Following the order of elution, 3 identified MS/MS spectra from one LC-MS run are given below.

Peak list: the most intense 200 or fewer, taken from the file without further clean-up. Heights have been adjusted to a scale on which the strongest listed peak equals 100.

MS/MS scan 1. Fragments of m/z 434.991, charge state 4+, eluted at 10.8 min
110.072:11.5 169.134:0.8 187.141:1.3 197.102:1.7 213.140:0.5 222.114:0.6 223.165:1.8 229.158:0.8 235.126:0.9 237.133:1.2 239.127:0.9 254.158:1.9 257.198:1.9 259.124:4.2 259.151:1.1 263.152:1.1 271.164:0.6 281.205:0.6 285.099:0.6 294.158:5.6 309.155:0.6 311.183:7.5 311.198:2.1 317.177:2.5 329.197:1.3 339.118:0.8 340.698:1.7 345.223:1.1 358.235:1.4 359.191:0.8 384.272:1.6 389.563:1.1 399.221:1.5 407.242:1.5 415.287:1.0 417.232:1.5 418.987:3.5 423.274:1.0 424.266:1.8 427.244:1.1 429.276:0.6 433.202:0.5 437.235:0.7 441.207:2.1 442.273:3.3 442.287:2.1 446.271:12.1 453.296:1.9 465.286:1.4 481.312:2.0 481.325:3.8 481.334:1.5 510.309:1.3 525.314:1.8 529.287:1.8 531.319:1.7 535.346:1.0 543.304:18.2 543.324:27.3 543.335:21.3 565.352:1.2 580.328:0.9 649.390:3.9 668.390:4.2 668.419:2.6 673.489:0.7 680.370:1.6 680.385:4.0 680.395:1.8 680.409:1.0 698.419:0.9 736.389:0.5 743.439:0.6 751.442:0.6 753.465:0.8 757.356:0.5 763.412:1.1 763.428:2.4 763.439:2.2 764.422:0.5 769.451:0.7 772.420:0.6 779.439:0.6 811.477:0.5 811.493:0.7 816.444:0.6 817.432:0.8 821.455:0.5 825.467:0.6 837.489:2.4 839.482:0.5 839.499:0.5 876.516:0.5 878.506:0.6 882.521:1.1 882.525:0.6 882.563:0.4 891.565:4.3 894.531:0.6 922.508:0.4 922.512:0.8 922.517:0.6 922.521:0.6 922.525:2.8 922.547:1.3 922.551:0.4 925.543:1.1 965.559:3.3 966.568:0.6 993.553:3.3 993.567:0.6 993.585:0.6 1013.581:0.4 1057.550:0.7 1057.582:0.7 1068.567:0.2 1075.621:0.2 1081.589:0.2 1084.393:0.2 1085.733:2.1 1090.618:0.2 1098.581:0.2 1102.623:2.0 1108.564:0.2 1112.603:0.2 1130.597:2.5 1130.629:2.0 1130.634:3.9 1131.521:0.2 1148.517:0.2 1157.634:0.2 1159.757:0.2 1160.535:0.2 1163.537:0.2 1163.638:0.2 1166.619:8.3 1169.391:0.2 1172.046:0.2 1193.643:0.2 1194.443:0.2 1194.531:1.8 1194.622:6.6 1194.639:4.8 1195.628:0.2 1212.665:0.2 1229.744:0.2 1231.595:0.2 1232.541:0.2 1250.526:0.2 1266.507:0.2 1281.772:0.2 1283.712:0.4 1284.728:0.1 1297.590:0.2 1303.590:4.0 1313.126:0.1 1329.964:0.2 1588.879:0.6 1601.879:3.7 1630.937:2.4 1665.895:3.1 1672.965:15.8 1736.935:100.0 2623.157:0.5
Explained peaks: 446.271 is y4+; 543.324 is y5+ +P; 680.385 is y6+ +H; 340.698 is y6++; 1665.895 is y14+; 417.232 is y14++++; 453.296 is b4+; 510.309 is b5+ +G; 399.221 is b7++ +WT; 1057.550 is b9+ +LM(ox); 529.287 is b9++; 1194.622 is b10+ +H; 525.314 is y5-H2O+; 922.508 is y8-H2O+; 1163.638 is y10-CH4SO+; 779.439 is b7-H2O+; 993.567 is b9-CH4SO+; 1130.629 is b10-CH4SO+; 1166.619 is a10+; 418.987 is precursor-CH4SO++++; 1736.935 is precursor+; 110.072 is H immonium; 1195.628 is b10+ isotope
Proposed peptides: {"APRKGWTLM(ox)HPGRLT": "98%"}
Chemical formula: C77H125N25O19S | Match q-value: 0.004 | Organism: Homo sapiens

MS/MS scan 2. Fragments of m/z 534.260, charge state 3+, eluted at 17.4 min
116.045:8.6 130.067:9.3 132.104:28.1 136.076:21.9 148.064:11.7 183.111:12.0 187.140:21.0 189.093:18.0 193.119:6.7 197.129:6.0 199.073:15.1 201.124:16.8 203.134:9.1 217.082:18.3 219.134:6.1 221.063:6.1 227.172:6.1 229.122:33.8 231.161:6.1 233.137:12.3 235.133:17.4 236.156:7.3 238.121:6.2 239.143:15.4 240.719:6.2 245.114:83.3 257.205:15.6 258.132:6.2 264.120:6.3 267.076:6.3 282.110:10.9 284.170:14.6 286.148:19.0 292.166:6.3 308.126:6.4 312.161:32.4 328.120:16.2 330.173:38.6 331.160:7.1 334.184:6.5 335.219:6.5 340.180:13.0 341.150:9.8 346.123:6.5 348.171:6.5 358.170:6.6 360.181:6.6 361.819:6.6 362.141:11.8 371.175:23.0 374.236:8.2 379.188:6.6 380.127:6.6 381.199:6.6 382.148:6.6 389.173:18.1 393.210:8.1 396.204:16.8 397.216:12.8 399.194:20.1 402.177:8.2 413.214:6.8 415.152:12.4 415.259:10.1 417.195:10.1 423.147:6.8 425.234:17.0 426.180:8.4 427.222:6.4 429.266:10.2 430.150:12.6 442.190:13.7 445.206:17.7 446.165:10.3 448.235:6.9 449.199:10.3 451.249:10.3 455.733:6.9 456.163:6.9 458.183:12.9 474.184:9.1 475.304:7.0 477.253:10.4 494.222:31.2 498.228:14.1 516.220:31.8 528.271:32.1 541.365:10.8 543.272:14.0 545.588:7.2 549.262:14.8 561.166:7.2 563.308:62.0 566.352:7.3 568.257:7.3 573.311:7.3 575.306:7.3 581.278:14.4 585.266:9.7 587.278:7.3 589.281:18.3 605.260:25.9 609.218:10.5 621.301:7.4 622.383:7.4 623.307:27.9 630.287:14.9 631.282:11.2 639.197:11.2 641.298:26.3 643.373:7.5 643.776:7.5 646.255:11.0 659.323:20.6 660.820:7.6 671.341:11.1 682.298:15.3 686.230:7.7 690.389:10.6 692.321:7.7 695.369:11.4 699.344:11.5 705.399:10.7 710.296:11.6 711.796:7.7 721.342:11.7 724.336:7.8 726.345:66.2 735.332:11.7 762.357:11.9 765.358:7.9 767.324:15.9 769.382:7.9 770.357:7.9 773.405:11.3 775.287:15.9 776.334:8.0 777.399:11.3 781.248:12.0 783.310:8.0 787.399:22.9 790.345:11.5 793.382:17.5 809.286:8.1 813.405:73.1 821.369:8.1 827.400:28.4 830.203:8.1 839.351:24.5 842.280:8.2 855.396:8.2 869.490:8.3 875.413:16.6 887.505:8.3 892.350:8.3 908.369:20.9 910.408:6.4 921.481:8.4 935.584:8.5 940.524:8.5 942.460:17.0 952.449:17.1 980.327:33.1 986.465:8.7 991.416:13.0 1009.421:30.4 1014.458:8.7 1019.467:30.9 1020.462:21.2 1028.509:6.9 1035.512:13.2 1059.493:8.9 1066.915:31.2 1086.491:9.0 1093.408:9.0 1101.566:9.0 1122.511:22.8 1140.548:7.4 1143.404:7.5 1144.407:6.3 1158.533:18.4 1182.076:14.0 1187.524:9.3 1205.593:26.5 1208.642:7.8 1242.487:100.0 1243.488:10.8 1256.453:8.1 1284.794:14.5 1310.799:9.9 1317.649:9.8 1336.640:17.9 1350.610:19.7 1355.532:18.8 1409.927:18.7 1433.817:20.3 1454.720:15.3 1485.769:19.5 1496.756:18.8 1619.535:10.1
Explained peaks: 132.104 is y1+ +L; 563.308 is y5+; 813.405 is y7+ +SY; 942.460 is y8+ +E; 1158.533 is y10+ +SE; 229.122 is b2+ +LD; 330.173 is b3+ +T; 659.323 is b6+ +LSE; 875.413 is b8+ +ES; 641.298 is b11++ +YKD; 735.332 is b13++ +ST; 417.195 is y4-H2O+; 312.161 is b3-H2O+; 425.234 is b4-H2O+; 770.357 is b7-H2O+; 1350.610 is b12-H2O+; 726.345 is b13-H2O++; 201.124 is a2+; 136.076 is Y immonium
Proposed peptides: {"LDTLSEESYKDSTL": "99%"}
Chemical formula: C68H109N15O29 | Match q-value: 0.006

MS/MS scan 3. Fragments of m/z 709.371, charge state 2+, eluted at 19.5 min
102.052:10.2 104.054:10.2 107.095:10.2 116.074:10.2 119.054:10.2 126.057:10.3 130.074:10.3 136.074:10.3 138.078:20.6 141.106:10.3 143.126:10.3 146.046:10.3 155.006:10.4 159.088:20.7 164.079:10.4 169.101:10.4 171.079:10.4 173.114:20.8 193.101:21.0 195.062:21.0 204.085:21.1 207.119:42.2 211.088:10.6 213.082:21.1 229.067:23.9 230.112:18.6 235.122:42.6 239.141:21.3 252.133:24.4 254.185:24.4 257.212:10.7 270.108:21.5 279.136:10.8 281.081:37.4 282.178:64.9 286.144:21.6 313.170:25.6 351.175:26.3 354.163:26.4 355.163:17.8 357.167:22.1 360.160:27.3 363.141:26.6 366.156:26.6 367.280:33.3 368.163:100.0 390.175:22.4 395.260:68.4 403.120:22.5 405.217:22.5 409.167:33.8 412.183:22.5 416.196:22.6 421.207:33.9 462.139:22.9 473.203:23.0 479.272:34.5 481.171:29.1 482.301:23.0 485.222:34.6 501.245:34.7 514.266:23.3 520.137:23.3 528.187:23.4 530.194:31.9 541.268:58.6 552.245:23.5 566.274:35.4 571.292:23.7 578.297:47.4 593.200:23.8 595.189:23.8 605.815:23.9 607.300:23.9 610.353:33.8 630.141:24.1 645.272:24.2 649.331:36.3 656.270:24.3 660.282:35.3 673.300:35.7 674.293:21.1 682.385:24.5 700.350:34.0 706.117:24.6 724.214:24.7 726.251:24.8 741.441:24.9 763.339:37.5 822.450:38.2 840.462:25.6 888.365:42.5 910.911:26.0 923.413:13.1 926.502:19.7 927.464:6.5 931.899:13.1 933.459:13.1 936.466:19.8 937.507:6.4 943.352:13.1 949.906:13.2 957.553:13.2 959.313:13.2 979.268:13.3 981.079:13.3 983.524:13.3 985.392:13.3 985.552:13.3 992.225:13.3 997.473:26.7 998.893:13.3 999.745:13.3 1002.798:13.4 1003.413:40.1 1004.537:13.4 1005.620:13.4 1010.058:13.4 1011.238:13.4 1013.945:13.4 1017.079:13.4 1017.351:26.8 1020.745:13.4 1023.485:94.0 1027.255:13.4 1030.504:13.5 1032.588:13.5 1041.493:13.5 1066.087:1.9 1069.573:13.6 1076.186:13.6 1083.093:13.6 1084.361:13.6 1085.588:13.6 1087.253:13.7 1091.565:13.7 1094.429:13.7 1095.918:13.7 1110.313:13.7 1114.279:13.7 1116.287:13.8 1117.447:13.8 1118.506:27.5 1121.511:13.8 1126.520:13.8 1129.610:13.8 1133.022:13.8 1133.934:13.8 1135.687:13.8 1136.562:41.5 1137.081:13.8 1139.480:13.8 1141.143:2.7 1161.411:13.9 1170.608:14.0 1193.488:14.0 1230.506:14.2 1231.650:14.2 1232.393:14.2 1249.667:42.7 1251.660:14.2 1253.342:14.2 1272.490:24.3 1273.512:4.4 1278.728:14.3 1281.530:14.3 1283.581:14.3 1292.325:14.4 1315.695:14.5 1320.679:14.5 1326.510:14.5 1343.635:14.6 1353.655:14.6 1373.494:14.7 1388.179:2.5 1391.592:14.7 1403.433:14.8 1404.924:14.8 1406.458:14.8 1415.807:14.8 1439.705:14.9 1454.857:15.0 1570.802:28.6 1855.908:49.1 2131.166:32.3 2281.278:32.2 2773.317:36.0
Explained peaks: 368.163 is y3+ +PHD; 578.297 is y5+ +PI; 649.331 is y6+ +A; 936.466 is y9+ +EAS; 1023.485 is y10+ +S; 1136.562 is y11+ +L; 1249.667 is y12+ +I; 1320.679 is y13+ +A; 169.101 is b2+ +PA; 282.178 is b3+ +I; 395.260 is b4+ +L; 482.301 is b5+ +S; 682.385 is b7+ +EA; 840.462 is b9+ +SA; 937.507 is b10+ +P; 1231.650 is y12-H2O+; 822.450 is b9-H2O+; 1032.588 is b11-H2O+; 141.106 is a2+; 254.185 is a3+
Proposed peptides: {"PAILSEASAPIPHD": "99%"}
Chemical formula: C63H100N16O21 | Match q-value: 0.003 | Organism: Homo sapiens

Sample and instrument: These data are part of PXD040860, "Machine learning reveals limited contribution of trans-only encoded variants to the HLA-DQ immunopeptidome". Sample organism: Homo sapiens. Conditions of this sample: run type: fraction series; material: HLA-homozygous B lymphoblastoid cells; medium: RPMI with 15% fetal bovine serum and sodium pyruvate; extract: HLA-DQ-bound peptides (SPVL3 antibody affinity eluate); fraction: RP-HPLC fraction 20. No protease step here; the peptides were measured undigested. Instrument used: TripleTOF 5600.